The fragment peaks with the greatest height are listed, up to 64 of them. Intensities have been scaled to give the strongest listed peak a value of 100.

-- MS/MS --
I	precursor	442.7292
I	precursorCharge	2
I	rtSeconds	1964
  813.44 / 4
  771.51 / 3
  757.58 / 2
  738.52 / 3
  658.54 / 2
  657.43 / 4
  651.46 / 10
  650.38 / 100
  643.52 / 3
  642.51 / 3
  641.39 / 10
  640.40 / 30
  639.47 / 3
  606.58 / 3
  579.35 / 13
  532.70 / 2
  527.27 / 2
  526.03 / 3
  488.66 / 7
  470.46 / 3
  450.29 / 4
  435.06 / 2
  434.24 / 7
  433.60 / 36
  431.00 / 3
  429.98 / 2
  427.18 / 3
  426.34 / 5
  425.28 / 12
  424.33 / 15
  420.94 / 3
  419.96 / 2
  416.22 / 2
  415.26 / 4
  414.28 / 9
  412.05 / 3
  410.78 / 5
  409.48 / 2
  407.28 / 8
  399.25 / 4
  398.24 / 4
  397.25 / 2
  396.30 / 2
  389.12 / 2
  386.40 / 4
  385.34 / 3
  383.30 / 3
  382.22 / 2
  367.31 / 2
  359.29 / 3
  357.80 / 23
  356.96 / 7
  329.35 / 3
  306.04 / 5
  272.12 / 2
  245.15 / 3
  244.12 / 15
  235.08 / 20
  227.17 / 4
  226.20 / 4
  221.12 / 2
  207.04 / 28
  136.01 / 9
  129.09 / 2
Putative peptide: AYAEGFVK
Estimated confidence: 0.99
Other contenders: none
Modified residues: none
Calculated mass: 883.4440 Da
Precursor error: -0.1 ppm
Cleavages seen: 4 of 7
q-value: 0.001
Protein match: Leucine--tRNA ligase (leuS, A0A1M6BID4)
Position in protein: 696-703
Precursor neutral mass: 883.444 Da
Residues the ladder does not order: G5-K8
Annotated peaks: {"y4": 450.29, "y5 +E": 579.35, "y6 +A": 650.38, "y7 +Y": 813.44, "b2 +AY": 235.08, "y1-H2O": 129.09, "a2": 207.04, "p-H2O²⁺": 433.60, "imm(Y)": 136.01, "y6 M+1": 651.46}

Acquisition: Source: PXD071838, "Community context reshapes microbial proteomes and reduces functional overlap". Protease used: trypsin. For these spectra the fragmentation method was CID. Fragments were measured at unit resolution, so match them within 0.5 m/z.